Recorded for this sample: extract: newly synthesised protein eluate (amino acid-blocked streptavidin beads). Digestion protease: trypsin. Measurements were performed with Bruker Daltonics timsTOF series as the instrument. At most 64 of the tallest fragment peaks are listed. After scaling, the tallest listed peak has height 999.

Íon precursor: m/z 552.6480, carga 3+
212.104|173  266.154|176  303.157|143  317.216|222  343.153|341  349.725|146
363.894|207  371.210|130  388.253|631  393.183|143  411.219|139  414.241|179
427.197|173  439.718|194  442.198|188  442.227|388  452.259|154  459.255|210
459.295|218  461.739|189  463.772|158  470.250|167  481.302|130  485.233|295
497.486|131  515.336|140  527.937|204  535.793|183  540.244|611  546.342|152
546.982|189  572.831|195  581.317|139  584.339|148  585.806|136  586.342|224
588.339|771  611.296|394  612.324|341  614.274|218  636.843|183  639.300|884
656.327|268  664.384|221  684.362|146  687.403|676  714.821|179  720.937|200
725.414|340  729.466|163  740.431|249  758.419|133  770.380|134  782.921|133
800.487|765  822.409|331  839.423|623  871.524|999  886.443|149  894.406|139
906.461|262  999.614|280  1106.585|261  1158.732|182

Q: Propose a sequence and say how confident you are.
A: QSLDNVKAIVEAAGLK
Confidence in the match: 99%

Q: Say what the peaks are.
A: [(871.524, "y9"), (639.300, "b6-H2O"), (588.339, "y6"), (800.487, "y8"), (687.403, "y7"), (388.253, "y4"), (839.423, "b8-NH3"), (540.244, "b5-H2O"), (442.227, "int(LDNV)"), (999.614, "y10"), (317.216, "y3"), (664.384, "y13²⁺"), (459.295, "y5"), (720.937, "y14²⁺"), (546.982, "precursor-NH3³⁺")]

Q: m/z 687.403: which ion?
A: m/z 687.403 is labelled y7, which refers to the last 7 residues (VEAAGLK), charge 1+.